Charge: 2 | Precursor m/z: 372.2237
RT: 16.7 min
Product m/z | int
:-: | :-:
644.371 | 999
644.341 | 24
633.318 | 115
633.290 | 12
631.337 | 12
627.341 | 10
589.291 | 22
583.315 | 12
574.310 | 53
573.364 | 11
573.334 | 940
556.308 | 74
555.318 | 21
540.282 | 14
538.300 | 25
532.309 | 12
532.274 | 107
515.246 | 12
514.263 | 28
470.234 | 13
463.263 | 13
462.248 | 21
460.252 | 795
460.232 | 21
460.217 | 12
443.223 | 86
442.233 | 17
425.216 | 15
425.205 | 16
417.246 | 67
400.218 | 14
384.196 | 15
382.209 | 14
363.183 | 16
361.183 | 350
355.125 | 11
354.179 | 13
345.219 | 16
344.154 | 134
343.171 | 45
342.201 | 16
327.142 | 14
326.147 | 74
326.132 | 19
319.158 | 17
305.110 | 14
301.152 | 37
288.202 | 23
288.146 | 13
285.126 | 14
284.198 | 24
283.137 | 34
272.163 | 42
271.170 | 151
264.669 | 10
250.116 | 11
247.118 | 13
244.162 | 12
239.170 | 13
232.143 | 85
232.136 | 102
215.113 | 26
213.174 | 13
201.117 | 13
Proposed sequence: VAIVEGR
Confidence: confident, 99%
Lower-ranked matches: -
PTMs: none
Formula: C32H58N10O10
Calculated monoisotopic mass: 742.4337 Da
Bonds covered: 5 of 6
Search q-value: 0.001
Source protein: Dihydrolipoyl dehydrogenase (CCNA_00346, A0A0H3C3C8)
Protein positions: 29-35
Annotated peaks:
215.113  y2-17
232.143  y2
284.198  b3
342.201  internal IVE
343.171  y3-18
344.154  y3-17
361.183  y3
442.233  y4-18
443.223  y4-17
460.252  y4
555.318  y5-18
556.308  y5-17
573.334  y5
627.341  y6-17
644.371  y6

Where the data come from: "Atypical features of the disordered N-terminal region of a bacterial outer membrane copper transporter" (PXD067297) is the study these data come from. The sample was sourced from Caulobacter vibrioides NA1000. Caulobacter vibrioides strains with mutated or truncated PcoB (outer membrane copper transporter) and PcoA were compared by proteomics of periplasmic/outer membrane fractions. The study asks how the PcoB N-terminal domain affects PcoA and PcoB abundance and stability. Experimental condition: strain: NA1000; medium: PYE. Protein cleavage by trypsin. The instrument used was timsTOF Pro.